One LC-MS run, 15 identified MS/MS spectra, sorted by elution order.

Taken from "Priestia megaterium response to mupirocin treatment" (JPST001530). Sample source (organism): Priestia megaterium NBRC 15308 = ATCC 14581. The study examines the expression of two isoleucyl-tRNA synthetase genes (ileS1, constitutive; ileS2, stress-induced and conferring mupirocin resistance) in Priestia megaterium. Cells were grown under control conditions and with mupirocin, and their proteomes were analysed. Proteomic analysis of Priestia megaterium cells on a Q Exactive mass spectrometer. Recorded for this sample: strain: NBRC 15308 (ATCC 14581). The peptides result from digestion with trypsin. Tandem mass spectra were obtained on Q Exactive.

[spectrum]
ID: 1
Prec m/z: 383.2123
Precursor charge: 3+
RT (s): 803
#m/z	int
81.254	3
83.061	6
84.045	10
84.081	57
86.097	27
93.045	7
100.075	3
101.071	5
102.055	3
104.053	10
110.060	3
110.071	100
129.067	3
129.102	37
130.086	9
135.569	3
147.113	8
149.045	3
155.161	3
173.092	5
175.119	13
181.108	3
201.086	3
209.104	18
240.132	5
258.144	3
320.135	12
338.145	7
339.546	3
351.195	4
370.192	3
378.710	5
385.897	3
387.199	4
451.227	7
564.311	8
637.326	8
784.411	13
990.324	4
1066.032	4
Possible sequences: {"HAEIIHTAQK": "very strong, 99%"}
Molecular formula: C50H82N16O15
Bonds covered: 6 of 9
Identified fragments:
- y1+, 147.113
- b2+, 209.104
- b3+, 338.145
- b4+, 451.227
- b5+, 564.311
- b6++, 351.195
- y1-H2O+, 129.102
- y1-NH3+, 130.086
- y2-NH3+, 258.144
- b3-H2O+, 320.135
- b7-H2O+, 784.411
- a2+, 181.108
- int. TA, 173.092
- int. AE, 201.086
- imm E-H2O, 84.045
- imm K-NH3, 84.081
- imm L/I, 86.097
- imm Q, 101.071
- imm E, 102.055
- imm H, 110.071

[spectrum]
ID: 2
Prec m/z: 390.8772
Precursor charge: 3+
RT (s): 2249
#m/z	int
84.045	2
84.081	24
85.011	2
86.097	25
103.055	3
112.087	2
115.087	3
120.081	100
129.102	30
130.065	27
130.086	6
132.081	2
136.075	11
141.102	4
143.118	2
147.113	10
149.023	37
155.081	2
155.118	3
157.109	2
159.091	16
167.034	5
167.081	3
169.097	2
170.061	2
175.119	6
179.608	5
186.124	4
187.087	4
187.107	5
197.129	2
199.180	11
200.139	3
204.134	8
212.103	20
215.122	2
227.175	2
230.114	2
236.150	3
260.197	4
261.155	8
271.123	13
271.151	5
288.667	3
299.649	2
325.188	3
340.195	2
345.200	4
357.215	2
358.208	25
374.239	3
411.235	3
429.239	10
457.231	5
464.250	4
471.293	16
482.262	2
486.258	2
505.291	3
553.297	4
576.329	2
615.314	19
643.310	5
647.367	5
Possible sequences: {"RNWWVAPGGK": "very strong, 99%"}
Molecular formula: C55H79N17O12
Bonds covered: 7 of 9
Identified fragments:
- y1+, 147.113
- y2+, 204.134
- y3+, 261.155
- y4+, 358.208
- y4++, 179.608
- b2+, 271.151
- b3+, 457.231
- b4+, 643.310
- y1-H2O+, 129.102
- y1-NH3+, 130.086
- y2-H2O+, 186.124
- y2-NH3+, 187.107
- y4-H2O+, 340.195
- a4+, 615.314
- imm K-NH3, 84.081
- imm R-NH3, 112.087
- imm W, 159.091

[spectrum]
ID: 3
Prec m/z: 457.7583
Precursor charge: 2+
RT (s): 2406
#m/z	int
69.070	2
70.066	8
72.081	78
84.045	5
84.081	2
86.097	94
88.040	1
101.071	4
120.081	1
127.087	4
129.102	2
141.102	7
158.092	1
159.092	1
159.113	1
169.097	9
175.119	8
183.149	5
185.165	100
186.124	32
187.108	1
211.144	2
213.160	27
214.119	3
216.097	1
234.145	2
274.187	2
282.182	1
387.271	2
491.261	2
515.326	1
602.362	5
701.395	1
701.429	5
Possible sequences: {"NVPIAWSK": "strong, 90%"}
Molecular formula: C43H67N11O11
Bonds covered: 3 of 7
Identified fragments:
- y2+, 234.145
- y4+, 491.261
- y6+, 701.395
- b2+, 214.119
- y1-H2O+, 129.102
- a2+, 186.124
- int. PI-CO, 183.149
- int. PI, 211.144
- int. PIA, 282.182
- imm P, 70.066
- imm V, 72.081
- imm K-NH3, 84.081
- imm L/I, 86.097
- imm W, 159.092
Probably co-isolated: VIVSQLVR (2+, m/z 457.30): y1+ 175.119, b2+ 213.160, y2+ 274.187, y3+ 387.271, y4+ 515.326, y5+ 602.362, y6+ 701.429

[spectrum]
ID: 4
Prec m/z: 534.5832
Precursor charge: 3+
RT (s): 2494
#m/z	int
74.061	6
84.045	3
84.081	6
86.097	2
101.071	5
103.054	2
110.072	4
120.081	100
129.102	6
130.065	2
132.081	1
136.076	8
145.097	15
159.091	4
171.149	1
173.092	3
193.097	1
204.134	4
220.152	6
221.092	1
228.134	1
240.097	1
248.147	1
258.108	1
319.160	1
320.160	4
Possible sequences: {"TAFGHGGPEGWSVDGK": "strong, 90%"}
Molecular formula: C71H100N20O23
Bonds covered: 5 of 15
Identified fragments:
- y1++, 74.061
- y2+, 204.134
- y3+, 319.160
- b2+, 173.092
- b3+, 320.160
- y1-H2O+, 129.102
- a2+, 145.097
- imm E-H2O, 84.045
- imm K-NH3, 84.081
- imm H, 110.072
- imm F, 120.081
- imm W, 159.091

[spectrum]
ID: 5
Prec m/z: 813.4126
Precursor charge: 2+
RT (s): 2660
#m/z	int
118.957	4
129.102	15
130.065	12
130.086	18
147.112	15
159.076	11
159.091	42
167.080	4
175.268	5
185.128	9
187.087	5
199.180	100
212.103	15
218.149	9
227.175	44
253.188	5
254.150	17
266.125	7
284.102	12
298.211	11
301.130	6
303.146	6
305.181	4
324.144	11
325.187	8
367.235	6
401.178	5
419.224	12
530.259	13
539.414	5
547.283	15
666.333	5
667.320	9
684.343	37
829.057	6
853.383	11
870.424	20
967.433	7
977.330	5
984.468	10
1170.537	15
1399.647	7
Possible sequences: {"IIASAWNWHQNSAK": "very strong, 99%"}
Molecular formula: C74H108N22O20
Bonds covered: 11 of 13
Identified fragments:
- y1+, 147.112
- y2+, 218.149
- y3+, 305.181
- y4+, 419.224
- y5+, 547.283
- y6+, 684.343
- y7+, 870.424
- y8+, 984.468
- y9+, 1170.537
- y12+, 1399.647
- b2+, 227.175
- b3+, 298.211
- y1-H2O+, 129.102
- y1-NH3+, 130.086
- y5-NH3+, 530.259
- y6-H2O+, 666.333
- y6-NH3+, 667.320
- y7-NH3+, 853.383
- y8-NH3+, 967.433
- b4-H2O+, 367.235
- a2+, 199.180
- int. AS, 159.076
- int. IA, 185.128
- int. HQ, 266.125
- int. WN, 301.130
- int. WH, 324.144
- int. QNSA, 401.178
- imm W, 159.091

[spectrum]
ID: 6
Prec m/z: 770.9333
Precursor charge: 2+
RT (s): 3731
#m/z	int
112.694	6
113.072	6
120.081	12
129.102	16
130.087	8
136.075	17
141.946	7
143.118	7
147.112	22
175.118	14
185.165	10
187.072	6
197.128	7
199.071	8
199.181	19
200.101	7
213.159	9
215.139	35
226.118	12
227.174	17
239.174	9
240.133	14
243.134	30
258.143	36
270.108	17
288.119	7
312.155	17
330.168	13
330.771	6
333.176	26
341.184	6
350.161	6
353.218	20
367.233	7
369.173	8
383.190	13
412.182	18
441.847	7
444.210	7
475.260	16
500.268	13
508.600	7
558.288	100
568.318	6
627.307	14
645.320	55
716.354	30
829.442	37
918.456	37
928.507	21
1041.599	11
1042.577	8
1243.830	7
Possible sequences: {"LESAVIVLASPQGEK": "very strong, 99%"}
Molecular formula: C68H117N17O23
Bonds covered: 10 of 14
Identified fragments:
- y1+, 147.112
- y3+, 333.176
- y5+, 558.288
- y6+, 645.320
- y7+, 716.354
- y8+, 829.442
- y9+, 928.507
- y10+, 1041.599
- b2+, 243.134
- b3+, 330.168
- b5+, 500.268
- y1-H2O+, 129.102
- y1-NH3+, 130.087
- y2-H2O+, 258.143
- y4-NH3+, 444.210
- y6-H2O+, 627.307
- b3-H2O+, 312.155
- b4-H2O+, 383.190
- a2+, 215.139
- int. VI-CO, 185.165
- int. GE, 187.072
- int. VI, 213.159
- int. PQ, 226.118
- int. ESA-H2O, 270.108
- int. ESA, 288.119
- int. PQGE, 412.182

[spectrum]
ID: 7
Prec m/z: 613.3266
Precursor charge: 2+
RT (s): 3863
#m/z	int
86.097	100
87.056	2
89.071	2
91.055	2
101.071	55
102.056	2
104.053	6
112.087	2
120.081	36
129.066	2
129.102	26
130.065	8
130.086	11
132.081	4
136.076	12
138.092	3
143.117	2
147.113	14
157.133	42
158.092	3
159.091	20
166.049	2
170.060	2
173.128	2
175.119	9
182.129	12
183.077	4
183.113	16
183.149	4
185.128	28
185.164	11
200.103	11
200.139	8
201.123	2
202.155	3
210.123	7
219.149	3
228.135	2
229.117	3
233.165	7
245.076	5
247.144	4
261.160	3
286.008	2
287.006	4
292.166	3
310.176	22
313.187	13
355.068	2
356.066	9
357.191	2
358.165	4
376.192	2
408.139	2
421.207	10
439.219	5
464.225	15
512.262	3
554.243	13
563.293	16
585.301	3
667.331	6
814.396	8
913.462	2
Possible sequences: {"LAQVFLDEYK": "very strong, 99%"}
Molecular formula: C58H88N12O17
Bonds covered: 8 of 9
Identified fragments:
- y1+, 147.113
- y2+, 310.176
- y3+, 439.219
- y4+, 554.243
- y5+, 667.331
- y6+, 814.396
- y7+, 913.462
- b2+, 185.128
- b3+, 313.187
- y1-H2O+, 129.102
- y1-NH3+, 130.086
- y2-H2O+, 292.166
- y3-H2O+, 421.207
- y8-H2O++, 512.262
- a2+, 157.133
- int. AQ, 200.103
- int. QV-CO, 200.139
- int. LD-CO, 201.123
- int. VF-CO, 219.149
- int. QV, 228.135
- int. LD, 229.117
- int. FL-CO, 233.165
- int. DE, 245.076
- int. VF, 247.144
- int. FL, 261.160
- int. DEY, 408.139
- imm L/I, 86.097
- imm Q, 101.071
- imm E, 102.056
- imm F, 120.081
- imm Y, 136.076

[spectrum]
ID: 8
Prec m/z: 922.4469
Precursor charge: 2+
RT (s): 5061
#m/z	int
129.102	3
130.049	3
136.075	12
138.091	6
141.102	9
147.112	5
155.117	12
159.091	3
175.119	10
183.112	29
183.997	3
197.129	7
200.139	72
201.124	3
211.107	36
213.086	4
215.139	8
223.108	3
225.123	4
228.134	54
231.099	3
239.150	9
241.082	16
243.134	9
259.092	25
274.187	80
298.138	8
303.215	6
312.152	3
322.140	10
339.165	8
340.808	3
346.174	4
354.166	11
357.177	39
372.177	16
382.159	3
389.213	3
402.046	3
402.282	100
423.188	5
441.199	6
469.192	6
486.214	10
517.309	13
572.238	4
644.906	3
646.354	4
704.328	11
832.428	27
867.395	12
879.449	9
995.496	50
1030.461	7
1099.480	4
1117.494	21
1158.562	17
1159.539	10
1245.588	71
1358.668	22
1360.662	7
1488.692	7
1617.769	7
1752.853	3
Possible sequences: {"NLEELSYYWEDVRK": "very strong, 99%"}
Molecular formula: C84H122N20O27
Bonds covered: 12 of 13
Identified fragments:
- y1+, 147.112
- y2+, 303.215
- y3+, 402.282
- y4+, 517.309
- y5+, 646.354
- y6+, 832.428
- y7+, 995.496
- y8+, 1158.562
- y9+, 1245.588
- y10+, 1358.668
- b2+, 228.134
- b3+, 357.177
- b4+, 486.214
- y1-H2O+, 129.102
- b2-NH3+, 211.107
- b3-H2O+, 339.165
- b4-NH3+, 469.192
- a2+, 200.139
- int. LS-H2O, 183.112
- int. LS, 201.124
- int. LE-CO, 215.139
- int. LE-H2O, 225.123
- int. EE-CO, 231.099
- int. EE-H2O, 241.082
- int. LE, 243.134
- int. EE, 259.092
- int. LEE-H2O, 354.166
- int. LEE, 372.177
- imm Y, 136.075
- imm W, 159.091

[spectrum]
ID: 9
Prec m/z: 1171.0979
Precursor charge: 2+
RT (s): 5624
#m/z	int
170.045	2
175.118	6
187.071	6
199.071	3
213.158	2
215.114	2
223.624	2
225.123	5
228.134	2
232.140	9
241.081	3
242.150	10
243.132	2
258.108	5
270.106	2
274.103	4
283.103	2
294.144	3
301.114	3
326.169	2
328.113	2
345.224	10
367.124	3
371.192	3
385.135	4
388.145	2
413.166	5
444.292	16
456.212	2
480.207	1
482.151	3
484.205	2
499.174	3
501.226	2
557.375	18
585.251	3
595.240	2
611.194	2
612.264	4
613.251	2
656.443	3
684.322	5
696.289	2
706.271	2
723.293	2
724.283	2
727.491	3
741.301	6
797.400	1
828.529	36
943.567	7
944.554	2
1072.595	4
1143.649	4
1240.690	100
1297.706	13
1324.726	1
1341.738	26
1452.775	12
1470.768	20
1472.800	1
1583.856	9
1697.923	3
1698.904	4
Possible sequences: {"LQESGENLETPAEDTAVIVLGR": "very strong, 99%"}
Molecular formula: C99H165N27O38
Bonds covered: 18 of 21
Identified fragments:
- y1+, 175.118
- y2+, 232.140
- y3+, 345.224
- y4+, 444.292
- y5+, 557.375
- y6+, 656.443
- y7+, 727.491
- y8+, 828.529
- y9+, 943.567
- y10+, 1072.595
- y11+, 1143.649
- y12+, 1240.690
- y13+, 1341.738
- y14+, 1470.768
- y15+, 1583.856
- y16+, 1697.923
- b2+, 242.150
- b3+, 371.192
- y2-NH3+, 215.114
- y13-NH3+, 1324.726
- y14-H2O+, 1452.775
- b2-NH3+, 225.123
- b7-NH3+, 741.301
- int. GE, 187.071
- int. VI, 213.158
- int. NL, 228.134
- int. LE, 243.132
- int. QE, 258.108
- int. ESG, 274.103
- int. GEN-H2O, 283.103
- int. GEN, 301.114
- int. SGEN, 388.145
- int. PAED, 413.166
- int. PAEDTA, 585.251

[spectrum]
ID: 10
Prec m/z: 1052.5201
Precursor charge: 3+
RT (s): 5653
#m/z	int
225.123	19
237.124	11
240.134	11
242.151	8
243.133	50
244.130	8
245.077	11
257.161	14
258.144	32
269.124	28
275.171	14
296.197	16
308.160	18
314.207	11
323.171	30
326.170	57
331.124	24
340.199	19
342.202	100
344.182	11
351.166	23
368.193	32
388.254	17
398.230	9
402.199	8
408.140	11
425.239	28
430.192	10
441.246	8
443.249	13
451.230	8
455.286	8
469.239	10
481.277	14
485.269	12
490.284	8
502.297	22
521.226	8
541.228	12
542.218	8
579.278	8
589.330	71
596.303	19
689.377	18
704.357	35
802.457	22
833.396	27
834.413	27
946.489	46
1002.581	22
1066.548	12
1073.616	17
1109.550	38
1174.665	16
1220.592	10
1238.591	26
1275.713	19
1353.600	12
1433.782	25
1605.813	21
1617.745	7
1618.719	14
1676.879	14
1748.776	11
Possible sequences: {"VIEITPNGVIDKQMTYDEYLEDSNLQK": "very strong, 99%"}
Molecular formula: C138H219N33O49S
Bonds covered: 14 of 26
Identified fragments:
- y2+, 275.171
- y3+, 388.254
- y4+, 502.297
- y5+, 589.330
- y6+, 704.357
- y7+, 833.396
- y8+, 946.489
- y9+, 1109.550
- y10+, 1238.591
- y11+, 1353.600
- y13+, 1617.745
- y14+, 1748.776
- b3+, 342.202
- b4+, 455.286
- y2-H2O+, 257.161
- y2-NH3+, 258.144
- y4-NH3+, 485.269
- y10-H2O+, 1220.592
- a3+, 314.207
- int. PNG, 269.124
- int. EIT-H2O, 326.170
- int. EIT, 344.182
- int. PNGV, 368.193
- int. YDE, 408.140
- int. DSNL, 430.192
- int. PNGVI, 481.277
- int. DEYL, 521.226
- int. PNGVID, 596.303

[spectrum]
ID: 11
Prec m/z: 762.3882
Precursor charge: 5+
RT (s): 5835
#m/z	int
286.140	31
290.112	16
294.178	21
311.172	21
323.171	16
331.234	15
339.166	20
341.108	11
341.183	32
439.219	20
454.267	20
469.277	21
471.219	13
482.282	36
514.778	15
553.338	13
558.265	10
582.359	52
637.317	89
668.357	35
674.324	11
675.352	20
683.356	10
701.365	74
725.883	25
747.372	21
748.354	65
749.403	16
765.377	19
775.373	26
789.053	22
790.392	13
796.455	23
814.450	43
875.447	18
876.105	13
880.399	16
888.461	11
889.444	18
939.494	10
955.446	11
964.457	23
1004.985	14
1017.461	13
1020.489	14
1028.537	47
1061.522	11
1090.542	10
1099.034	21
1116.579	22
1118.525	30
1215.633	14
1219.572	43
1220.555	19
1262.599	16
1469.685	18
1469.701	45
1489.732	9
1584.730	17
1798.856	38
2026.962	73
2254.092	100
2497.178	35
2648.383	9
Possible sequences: {"TMKPGSVIVDVAIDQGGIVETIDHITTHDQPTYEK": "very strong, 99%"}
Molecular formula: C166H267N43O57S
Bonds covered: 18 of 34
Identified fragments:
- y3+, 439.219
- y5+, 637.317
- y6+, 765.377
- y7+, 880.399
- y8+, 1017.461
- y9+, 1118.525
- y10+, 1219.572
- y12+, 1469.701
- y13+, 1584.730
- y15+, 1798.856
- y16++, 964.457
- y17+, 2026.962
- y19++, 1099.034
- y20+, 2254.092
- y22+, 2497.178
- b7+, 701.365
- b8+, 814.450
- b10+, 1028.537
- b10++, 514.778
- y6-H2O+, 747.372
- y6-NH3+, 748.354
- y16-H2O++, 955.446
- y17-H2O++, 1004.985
- y18-H2O++, 1061.522
- y19-NH3++, 1090.542
- b7-H2O+, 683.356
- int. DVA, 286.140
- int. PGSV, 341.183
- int. PGSVI, 454.267
- int. PGSVIV, 553.338

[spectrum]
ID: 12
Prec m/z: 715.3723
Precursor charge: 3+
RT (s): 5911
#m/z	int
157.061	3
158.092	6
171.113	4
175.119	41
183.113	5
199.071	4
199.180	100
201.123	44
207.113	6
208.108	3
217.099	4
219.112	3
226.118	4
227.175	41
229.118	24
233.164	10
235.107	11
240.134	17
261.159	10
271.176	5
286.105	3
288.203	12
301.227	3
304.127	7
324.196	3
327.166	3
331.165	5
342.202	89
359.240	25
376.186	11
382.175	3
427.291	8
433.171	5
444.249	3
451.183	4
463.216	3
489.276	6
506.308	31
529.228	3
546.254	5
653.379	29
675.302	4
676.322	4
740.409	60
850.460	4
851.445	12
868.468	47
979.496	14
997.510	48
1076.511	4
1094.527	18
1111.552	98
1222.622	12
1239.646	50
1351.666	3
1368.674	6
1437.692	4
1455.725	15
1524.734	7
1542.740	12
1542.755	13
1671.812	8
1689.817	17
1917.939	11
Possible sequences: {"LLDIFSSEKNEQSFFALR": "very strong, 99%"}
Molecular formula: C98H150N24O30
Bonds covered: 15 of 17
Identified fragments:
- y1+, 175.119
- y2+, 288.203
- y3+, 359.240
- y4+, 506.308
- y5+, 653.379
- y6+, 740.409
- y7+, 868.468
- y8+, 997.510
- y9+, 1111.552
- y10+, 1239.646
- y12+, 1455.725
- y13+, 1542.755
- y14+, 1689.817
- y16+, 1917.939
- b2+, 227.175
- b3+, 342.202
- y1-NH3+, 158.092
- y2-NH3+, 271.176
- y7-H2O+, 850.460
- y7-NH3+, 851.445
- y8-H2O+, 979.496
- y9-NH3+, 1094.527
- y10-NH3+, 1222.622
- y11-NH3+, 1351.666
- y13-H2O+, 1524.734
- y14-H2O+, 1671.812
- a2+, 199.180
- int. LD-CO, 201.123
- int. FS-CO, 207.113
- int. FS-H2O, 217.099
- int. FA, 219.112
- int. LD, 229.118
- int. IF-CO, 233.164
- int. FS, 235.107
- int. IF, 261.159
- int. DIF, 376.186
- int. SFF, 382.175
- int. FSSE, 451.183
- int. DIFS, 463.216

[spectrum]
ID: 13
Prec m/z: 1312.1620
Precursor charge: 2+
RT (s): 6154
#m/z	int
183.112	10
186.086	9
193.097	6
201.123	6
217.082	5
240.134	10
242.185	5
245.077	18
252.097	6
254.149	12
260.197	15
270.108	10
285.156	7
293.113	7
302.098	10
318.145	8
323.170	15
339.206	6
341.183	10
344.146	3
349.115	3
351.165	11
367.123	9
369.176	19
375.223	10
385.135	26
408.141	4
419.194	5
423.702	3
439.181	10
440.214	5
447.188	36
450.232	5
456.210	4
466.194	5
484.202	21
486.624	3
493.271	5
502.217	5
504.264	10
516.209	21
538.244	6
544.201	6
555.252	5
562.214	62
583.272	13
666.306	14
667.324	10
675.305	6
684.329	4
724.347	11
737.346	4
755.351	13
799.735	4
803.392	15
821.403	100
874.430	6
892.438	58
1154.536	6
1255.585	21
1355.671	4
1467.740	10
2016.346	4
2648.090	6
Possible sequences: {"VDEGTVATVGQVIVTFDAPGYEDLK": "very strong, 99%"}
Molecular formula: C117H183N27O41
Bonds covered: 12 of 24
Identified fragments:
- y2+, 260.197
- y3+, 375.223
- y4+, 504.264
- y5+, 667.324
- y6+, 724.347
- y7+, 821.403
- y8+, 892.438
- y10+, 1154.536
- y11+, 1255.585
- y13+, 1467.740
- b3+, 344.146
- b5+, 502.217
- y2-H2O+, 242.185
- y7-H2O+, 803.392
- y8-H2O+, 874.430
- b5-H2O+, 484.202
- b6-H2O+, 583.272
- b8-H2O+, 755.351
- int. TV-H2O, 183.112
- int. GQ, 186.086
- int. TV, 201.123
- int. DE-CO, 217.082
- int. DE, 245.077
- int. VGQ, 285.156
- int. YE, 293.113
- int. DEG, 302.098
- int. PGY, 318.145
- int. YED, 408.141
- int. PGYE, 447.188
- int. PGYED, 562.214

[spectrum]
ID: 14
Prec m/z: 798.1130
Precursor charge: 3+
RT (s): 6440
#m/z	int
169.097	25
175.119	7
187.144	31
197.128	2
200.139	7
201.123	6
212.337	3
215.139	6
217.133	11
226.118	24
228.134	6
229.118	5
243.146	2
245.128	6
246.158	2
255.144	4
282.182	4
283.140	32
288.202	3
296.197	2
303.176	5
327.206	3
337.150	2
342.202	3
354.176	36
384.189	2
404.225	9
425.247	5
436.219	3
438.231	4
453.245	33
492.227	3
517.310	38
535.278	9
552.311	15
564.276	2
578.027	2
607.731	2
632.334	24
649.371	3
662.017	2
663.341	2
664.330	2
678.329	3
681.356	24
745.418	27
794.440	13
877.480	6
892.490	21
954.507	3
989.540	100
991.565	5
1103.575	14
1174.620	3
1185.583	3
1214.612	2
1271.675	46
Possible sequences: {"TIPQQVVELLPANPFLDLTGAR": "very strong, 99%"}
Molecular formula: C109H178N28O32
Bonds covered: 13 of 21
Identified fragments:
- y1+, 175.119
- y2+, 246.158
- y3+, 303.176
- y4+, 404.225
- y5+, 517.310
- y6+, 632.334
- y7+, 745.418
- y8+, 892.490
- y9+, 989.540
- y10+, 1103.575
- y11+, 1174.620
- y12+, 1271.675
- b2+, 215.139
- y8-NH3++, 438.231
- b2-H2O+, 197.128
- b6-H2O+, 649.371
- b8-H2O+, 877.480
- a2+, 187.144
- int. PA, 169.097
- int. QV-CO, 200.139
- int. VE-CO, 201.123
- int. PF-CO, 217.133
- int. PQ, 226.118
- int. QV, 228.134
- int. VE, 229.118
- int. PF, 245.128
- int. LPA, 282.182
- int. PAN, 283.140
- int. VEL, 342.202
- int. PQQ, 354.176
- int. PQQV, 453.245
- int. PQQVV, 552.311
- int. PQQVVE, 681.356

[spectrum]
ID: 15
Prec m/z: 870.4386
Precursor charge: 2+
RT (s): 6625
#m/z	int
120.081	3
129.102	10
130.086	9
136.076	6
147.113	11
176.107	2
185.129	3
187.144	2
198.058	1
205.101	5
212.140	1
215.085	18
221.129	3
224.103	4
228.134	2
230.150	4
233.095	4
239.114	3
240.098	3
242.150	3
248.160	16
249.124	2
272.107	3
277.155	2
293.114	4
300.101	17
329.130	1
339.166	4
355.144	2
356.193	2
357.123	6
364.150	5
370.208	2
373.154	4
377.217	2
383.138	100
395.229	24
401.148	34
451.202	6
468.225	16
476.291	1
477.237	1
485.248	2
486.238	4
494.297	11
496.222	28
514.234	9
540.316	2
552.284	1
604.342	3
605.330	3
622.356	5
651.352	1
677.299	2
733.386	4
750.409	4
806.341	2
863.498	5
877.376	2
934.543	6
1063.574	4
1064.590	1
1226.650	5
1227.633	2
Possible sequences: {"(-17.03)-QGMTLYEALQQVFTK": "very strong, 99%"}
Molecular formula: C79H122N18O24S
Bonds covered: 12 of 14
Identified fragments:
- y1+, 147.113
- y2+, 248.160
- y3+, 395.229
- y4+, 494.297
- y5+, 622.356
- y6+, 750.409
- y7+, 863.498
- y8+, 934.543
- y9+, 1063.574
- y10+, 1226.650
- b3+, 300.101
- b4+, 401.148
- b5+, 514.234
- b6+, 677.299
- b7+, 806.341
- b8+, 877.376
- y1-H2O+, 129.102
- y1-NH3+, 130.086
- y2-H2O+, 230.150
- y3-H2O+, 377.217
- y4-H2O+, 476.291
- y5-H2O+, 604.342
- y5-NH3+, 605.330
- y6-NH3+, 733.386
- b4-H2O+, 383.138
- b5-H2O+, 496.222
- a3+, 272.107
- a4+, 373.154
- a5+, 486.238
- int. AL, 185.129
- int. MT-CO, 205.101
- int. MT-H2O, 215.085
- int. FT-CO, 221.129
- int. QV, 228.134
- int. MT, 233.095
- int. LQ, 242.150
- int. FT, 249.124
- int. LY, 277.155
- int. YE, 293.114
- int. QQV, 356.193
- int. YEA, 364.150
- int. LQQ, 370.208
- int. LYEA, 477.237
- imm F, 120.081
- imm Y, 136.076